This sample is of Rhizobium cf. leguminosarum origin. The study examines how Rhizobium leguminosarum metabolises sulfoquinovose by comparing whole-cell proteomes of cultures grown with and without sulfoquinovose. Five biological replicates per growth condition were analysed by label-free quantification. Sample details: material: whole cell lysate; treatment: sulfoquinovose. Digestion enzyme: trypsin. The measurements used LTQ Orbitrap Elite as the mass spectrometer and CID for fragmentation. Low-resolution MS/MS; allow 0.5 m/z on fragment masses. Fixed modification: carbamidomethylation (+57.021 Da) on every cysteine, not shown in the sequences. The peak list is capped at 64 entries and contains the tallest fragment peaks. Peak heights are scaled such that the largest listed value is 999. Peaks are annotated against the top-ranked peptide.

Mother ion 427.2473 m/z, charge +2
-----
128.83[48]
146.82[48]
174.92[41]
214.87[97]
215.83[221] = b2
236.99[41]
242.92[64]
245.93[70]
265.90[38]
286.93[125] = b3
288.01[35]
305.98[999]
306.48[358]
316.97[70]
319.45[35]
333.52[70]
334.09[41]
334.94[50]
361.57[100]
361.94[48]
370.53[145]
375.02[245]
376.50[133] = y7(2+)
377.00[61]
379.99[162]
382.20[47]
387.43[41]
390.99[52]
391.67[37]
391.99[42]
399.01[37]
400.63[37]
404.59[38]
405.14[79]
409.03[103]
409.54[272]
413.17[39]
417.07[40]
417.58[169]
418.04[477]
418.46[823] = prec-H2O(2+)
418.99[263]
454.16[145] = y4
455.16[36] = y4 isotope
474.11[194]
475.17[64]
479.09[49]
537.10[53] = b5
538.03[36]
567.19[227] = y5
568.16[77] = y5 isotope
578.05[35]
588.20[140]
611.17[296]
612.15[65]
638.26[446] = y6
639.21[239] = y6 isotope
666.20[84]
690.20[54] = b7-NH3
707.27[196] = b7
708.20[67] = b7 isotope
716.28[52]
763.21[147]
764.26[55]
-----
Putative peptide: TNALHAVK (high, 99%)
Modified residues: none
Chemical formula: C37H64N12O11
Precursor error: -2.0 ppm
Cleavages seen: 6 of 7
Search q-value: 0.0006
Order taken from the database: A6-V7